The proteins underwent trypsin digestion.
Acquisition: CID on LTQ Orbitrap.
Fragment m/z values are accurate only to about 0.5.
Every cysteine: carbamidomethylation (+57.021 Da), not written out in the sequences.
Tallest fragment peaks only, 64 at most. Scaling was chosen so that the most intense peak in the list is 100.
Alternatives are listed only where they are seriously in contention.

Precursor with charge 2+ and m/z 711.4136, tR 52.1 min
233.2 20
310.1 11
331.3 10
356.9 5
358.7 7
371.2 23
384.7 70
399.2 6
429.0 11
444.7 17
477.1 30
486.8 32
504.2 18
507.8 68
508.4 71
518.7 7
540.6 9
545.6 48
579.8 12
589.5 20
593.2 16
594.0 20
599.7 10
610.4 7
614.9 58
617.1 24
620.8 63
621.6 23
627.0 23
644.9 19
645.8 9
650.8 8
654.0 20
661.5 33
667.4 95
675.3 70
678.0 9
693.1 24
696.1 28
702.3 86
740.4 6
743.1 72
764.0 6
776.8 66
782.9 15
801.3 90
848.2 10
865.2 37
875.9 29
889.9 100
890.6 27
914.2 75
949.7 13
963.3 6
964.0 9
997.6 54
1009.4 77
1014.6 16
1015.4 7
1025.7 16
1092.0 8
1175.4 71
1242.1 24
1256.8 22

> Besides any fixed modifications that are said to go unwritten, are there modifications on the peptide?
The answer is yes: oxidation on M12.

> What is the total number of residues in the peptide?
Peptide length = 13 residues.

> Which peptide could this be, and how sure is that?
{"VFGDLIGVLTLM(+15.99)K": "99%"}

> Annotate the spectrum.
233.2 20 none
310.1 11 none
331.3 10 none
356.9 5 none
358.7 7 none
371.2 23 none
384.7 70 none
399.2 6 none
429.0 11 none
444.7 17 none
477.1 30 none
486.8 32 none
504.2 18 a5
507.8 68 none
508.4 71 y4
518.7 7 none
540.6 9 none
545.6 48 none
579.8 12 none
589.5 20 none
593.2 16 none
594.0 20 none
599.7 10 none
610.4 7 none
614.9 58 none
617.1 24 none
620.8 63 none
621.6 23 none
627.0 23 none
644.9 19 none
645.8 9 none
650.8 8 none
654.0 20 none
661.5 33 none
667.4 95 none
675.3 70 none
678.0 9 none
693.1 24 none
696.1 28 none
702.3 86 none
740.4 6 none
743.1 72 none
764.0 6 none
776.8 66 none
782.9 15 none
801.3 90 b8
848.2 10 none
865.2 37 none
875.9 29 none
889.9 100 none
890.6 27 y8
914.2 75 b9
949.7 13 none
963.3 6 none
964.0 9 none
997.6 54 none
1009.4 77 none
1014.6 16 none
1015.4 7 none
1025.7 16 none
1092.0 8 none
1175.4 71 y11
1242.1 24 none
1256.8 22 none